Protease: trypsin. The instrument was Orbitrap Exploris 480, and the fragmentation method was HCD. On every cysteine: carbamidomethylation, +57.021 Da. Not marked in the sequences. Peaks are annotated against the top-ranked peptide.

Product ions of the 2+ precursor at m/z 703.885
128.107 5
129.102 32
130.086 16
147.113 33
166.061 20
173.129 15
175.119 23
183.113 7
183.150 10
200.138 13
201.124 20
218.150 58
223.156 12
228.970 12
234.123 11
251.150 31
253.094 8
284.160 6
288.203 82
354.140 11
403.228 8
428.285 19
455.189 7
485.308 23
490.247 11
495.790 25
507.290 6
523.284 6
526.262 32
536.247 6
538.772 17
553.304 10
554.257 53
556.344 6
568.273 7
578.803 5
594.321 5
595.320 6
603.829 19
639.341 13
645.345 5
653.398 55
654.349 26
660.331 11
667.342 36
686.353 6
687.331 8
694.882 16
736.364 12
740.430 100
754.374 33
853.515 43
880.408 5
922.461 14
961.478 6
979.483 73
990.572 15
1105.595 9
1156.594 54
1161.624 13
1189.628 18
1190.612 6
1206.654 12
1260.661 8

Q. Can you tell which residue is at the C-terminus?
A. Lysine [K].

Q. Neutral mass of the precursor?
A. Multiplying (m/z − 1.00728) by 2 gives a neutral mass of 1405.755 Da.

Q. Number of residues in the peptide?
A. The peptide has 14 residues.

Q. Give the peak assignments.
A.
  129.102 y1-H2O+
  130.086 y1-NH3+
  147.113 y1+
  173.129 a2+
  183.113 b2-H2O+
  200.138 y2-H2O+
  201.124 b2+
  218.150 y2+
  223.156 int HI-CO
  251.150 int HI
  253.094 int DH
  284.160 b3-H2O+
  354.140 int TDH
  428.285 y4+
  455.189 int TTDH
  485.308 y5+
  490.247 b10++
  495.790 y10++
  507.290 int PAGPIA
  526.262 a5+
  536.247 b5-H2O+
  538.772 b11++
  553.304 y11++
  554.257 b5+
  556.344 y6+
  595.320 b12++
  603.829 y12++
  645.345 y13-H2O++
  653.398 y7+
  654.349 y13++
  667.342 b6+
  694.882 parent-H2O++
  736.364 b7-H2O+
  740.430 y8+
  754.374 b7+
  853.515 y9+
  922.461 b9+
  961.478 b10-H2O+
  979.483 b10+
  990.572 y10+
  1105.595 y11+
  1161.624 a12+
  1189.628 b12+
  1206.654 y12+
  1260.661 b13+

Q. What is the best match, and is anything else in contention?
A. VTTDHISPAGPIAK
Posterior probability: 0.99

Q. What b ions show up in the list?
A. b2, b5, b6, b7, b9, b10, b11, b12 and b13.

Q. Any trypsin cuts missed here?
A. Missed sites: 0.